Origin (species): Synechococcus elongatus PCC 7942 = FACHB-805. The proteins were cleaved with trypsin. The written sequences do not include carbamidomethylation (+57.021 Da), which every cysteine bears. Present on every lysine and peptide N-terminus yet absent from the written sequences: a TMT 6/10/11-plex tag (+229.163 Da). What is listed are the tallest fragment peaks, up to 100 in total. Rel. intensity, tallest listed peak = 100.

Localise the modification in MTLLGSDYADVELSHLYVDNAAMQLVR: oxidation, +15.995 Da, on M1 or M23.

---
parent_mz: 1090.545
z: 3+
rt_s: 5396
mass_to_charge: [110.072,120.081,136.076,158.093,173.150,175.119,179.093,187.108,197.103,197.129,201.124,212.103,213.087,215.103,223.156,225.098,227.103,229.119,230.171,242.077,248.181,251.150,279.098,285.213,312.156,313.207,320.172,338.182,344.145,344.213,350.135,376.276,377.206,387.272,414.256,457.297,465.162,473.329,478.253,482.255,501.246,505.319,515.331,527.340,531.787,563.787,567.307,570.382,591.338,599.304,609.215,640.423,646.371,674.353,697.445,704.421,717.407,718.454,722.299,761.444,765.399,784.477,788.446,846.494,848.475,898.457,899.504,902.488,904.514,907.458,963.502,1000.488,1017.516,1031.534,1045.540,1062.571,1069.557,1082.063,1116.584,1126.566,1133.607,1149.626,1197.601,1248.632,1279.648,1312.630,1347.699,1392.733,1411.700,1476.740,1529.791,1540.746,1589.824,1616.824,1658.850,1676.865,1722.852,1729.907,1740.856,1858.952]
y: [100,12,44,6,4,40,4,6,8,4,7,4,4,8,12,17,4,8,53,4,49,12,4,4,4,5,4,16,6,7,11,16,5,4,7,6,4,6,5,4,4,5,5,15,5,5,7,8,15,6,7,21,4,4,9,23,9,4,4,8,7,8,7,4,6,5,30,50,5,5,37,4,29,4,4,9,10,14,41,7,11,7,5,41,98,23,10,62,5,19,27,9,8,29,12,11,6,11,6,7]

Ion(s) y8 at 902.488, y11 at 1279.648 and y12 at 1392.733: match for M1, no match for M23. The peptide is M[Oxidation]TLLGSDYADVELSHLYVDNAAMQLVR; the site is M1.

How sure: 0.99
Fragment annotation:
m/z 110.07: imm. H
m/z 136.08: imm. Y
m/z 158.09: y1-NH3
m/z 175.12: y1
m/z 187.11: internal-DV-CO
m/z 197.10: internal-SH-CO
m/z 201.12: internal-LS
m/z 215.10: internal-DV
m/z 223.16: internal-HL-CO
m/z 225.10: internal-SH
m/z 229.12: internal-VE
m/z 230.17: tag ion
m/z 251.15: internal-HL
m/z 279.10: internal-DY
m/z 320.17: internal-LSH-H2O
m/z 338.18: internal-LSH
m/z 344.15: internal-DVE
m/z 350.14: internal-DYA
m/z 377.21: b1
m/z 387.27: y3
m/z 414.26: b2-CH4SO
m/z 465.16: internal-DYAD
m/z 478.25: b2
m/z 501.25: internal-SHLY
m/z 515.33: y4
m/z 527.34: b3-CH4SO
m/z 591.34: b3
m/z 640.42: b4-CH4SO
m/z 646.37: y5
m/z 697.45: b5-CH4SO
m/z 704.42: b4
m/z 717.41: y6
m/z 761.44: b5
m/z 765.40: y13^2
m/z 784.48: b6-CH4SO
m/z 788.45: y7
m/z 848.48: b6
m/z 899.50: b7-CH4SO
m/z 902.49: y8
m/z 963.50: b7
m/z 1000.49: y9-NH3
m/z 1017.52: y9
m/z 1062.57: b8-CH4SO
m/z 1116.58: y10
m/z 1126.57: b8
m/z 1133.61: b9-CH4SO
m/z 1197.60: b9
m/z 1248.63: b10-CH4SO
m/z 1279.65: y11
m/z 1312.63: b10
m/z 1347.70: b11-CH4SO
m/z 1392.73: y12
m/z 1411.70: b11
m/z 1476.74: b12-CH4SO
m/z 1529.79: y13
m/z 1540.75: b12
m/z 1589.82: b13-CH4SO
m/z 1616.82: y14
m/z 1676.87: b14-CH4SO
m/z 1722.85: b14-H2O
m/z 1729.91: y15
m/z 1740.86: b14
m/z 1858.95: y16